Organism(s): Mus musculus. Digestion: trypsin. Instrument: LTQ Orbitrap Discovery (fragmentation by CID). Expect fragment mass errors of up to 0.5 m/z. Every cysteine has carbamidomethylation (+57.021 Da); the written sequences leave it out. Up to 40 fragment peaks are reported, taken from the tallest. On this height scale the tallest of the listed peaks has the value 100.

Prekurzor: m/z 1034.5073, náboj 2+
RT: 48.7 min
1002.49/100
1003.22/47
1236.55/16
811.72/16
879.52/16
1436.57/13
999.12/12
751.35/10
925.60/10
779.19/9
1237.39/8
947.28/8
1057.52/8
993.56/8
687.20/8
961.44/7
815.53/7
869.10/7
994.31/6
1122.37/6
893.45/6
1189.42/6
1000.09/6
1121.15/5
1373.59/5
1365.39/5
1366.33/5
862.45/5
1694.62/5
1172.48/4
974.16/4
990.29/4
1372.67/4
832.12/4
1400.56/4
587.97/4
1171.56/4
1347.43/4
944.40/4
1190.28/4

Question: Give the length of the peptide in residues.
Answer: Residues: 18.

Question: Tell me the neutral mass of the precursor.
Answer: 2067.000 Da, from (m/z − 1.00728) × 2.

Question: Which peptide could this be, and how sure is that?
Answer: AFLDNAAEDLEKTM[Oxidation]ENLK 99%

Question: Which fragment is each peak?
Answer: 1236.55 y10; 811.72 y14++; 879.52 y7; 1436.57 y12; 999.12 y17++; 751.35 y6; 925.60 y16++; 1237.39 y10 M+1; 947.28 b9; 961.44 b17++; 1189.42 b11; 862.45 y7-NH3; 1694.62 b15; 1172.48 b11-NH3; 1400.56 b13-H2O; 1171.56 b11-H2O; 1190.28 b11 M+1

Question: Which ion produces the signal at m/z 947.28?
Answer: mz=947.28; ion=b9; description=the first 9 residues (AFLDNAAED), charge 1+